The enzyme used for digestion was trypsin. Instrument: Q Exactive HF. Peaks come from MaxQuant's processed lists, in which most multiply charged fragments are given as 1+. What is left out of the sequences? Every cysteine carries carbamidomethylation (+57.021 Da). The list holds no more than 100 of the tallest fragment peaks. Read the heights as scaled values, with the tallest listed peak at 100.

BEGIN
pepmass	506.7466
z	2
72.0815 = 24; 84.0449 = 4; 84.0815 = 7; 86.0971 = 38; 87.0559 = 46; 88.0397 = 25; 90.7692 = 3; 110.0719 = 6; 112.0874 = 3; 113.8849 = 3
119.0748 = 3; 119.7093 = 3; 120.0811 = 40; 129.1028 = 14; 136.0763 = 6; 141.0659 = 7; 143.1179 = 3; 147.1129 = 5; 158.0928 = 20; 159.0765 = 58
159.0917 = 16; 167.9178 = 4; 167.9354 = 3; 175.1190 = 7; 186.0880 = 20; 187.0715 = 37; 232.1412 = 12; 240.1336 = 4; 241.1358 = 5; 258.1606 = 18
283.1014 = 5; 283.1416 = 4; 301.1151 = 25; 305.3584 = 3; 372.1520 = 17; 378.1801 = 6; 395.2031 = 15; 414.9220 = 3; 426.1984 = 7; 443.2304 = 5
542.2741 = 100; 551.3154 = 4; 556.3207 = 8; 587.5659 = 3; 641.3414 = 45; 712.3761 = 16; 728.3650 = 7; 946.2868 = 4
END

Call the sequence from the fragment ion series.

The precursor has m/z 506.7466 and charge 2+, which gives a neutral mass of 1011.479 Da.

y series from the C-terminal end, starting value H2O + H+ (19.018):
y1 175.1190: +156.1012 = R
y2 232.1412: +57.0222 = G
y3 395.2031: +163.0619 = Y
y4 542.2741: +147.0710 = F
y5 641.3414: +99.0673 = V
y6 712.3761: +71.0347 = A
Subtracting the last y ion from MH+: 300.11 = a gap (could be H + Y, or N + W, in either order)

b series, reading in from the N-terminus, initial value a proton (1.007):
b? 187.0715: +186.0642 = a gap (could be W, or A + D, or E + G, in either order)
b? 301.1151: +114.0436 = N
b? 372.1520: +71.0369 = A

Partial sequence: [186.0642]NAVFYGR.

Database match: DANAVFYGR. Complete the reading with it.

186.0642 = DA (calculated 186.064)
Calculated mass 1011.477 Da; observed 1011.479 Da.

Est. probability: 0.99
Peak assignments:
y1: 175.1190
y2: 232.1412
y3: 395.2031
y4: 542.2741
y5: 641.3414
y6: 712.3761
b2: 187.0715
b3: 301.1151
b4: 372.1520
y1-NH3: 158.0928
y3-NH3: 378.1801
b3-H2O: 283.1014
a1: 88.0397
a2: 159.0765
internal AN: 186.0880
Imm-V: 72.0815
Imm-N: 87.0559
Imm-R-NH3: 112.0874
Imm-F: 120.0811
Imm-Y: 136.0763